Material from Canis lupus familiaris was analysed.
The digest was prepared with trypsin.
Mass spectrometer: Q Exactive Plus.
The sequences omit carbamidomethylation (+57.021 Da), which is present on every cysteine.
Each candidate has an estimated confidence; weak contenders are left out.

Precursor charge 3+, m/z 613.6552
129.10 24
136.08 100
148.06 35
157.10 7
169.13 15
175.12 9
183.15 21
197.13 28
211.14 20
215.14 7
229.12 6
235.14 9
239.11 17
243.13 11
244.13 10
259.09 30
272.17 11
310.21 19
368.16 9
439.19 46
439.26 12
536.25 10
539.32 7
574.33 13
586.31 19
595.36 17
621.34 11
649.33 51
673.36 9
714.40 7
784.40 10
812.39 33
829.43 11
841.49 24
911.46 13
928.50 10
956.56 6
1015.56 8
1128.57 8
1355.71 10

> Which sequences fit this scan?
HTEAPLYVVDKPVLEE 0.99

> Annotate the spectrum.
148.06: y1 +E
586.31: y5
714.40: y6 +K
829.43: y7 +D
928.50: y8 +V
239.11: b2 +HT
368.16: b3 +E
439.19: b4 +A
536.25: b5 +P
649.33: b6 +L
812.39: b7 +Y
911.46: b8 +V
259.09: y2-H2O
621.34: a6
784.40: a7
169.13: int. PV-CO
183.15: int. PL-CO
197.13: int. PV
211.14: int. PL
215.14: int. LE-CO
243.13: int. LE
244.13: int. DK
310.21: int. PVL
439.26: int. PVLE
136.08: Imm-Y

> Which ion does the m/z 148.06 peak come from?
Peak m/z 148.06 -> y1: the last residue (E), charge 1+.

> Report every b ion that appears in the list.
b2, b3, b4, b5, b6, b7 and b8.

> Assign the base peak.
The signal at m/z 136.08 is annotated Imm-Y: the immonium ion of tyrosine.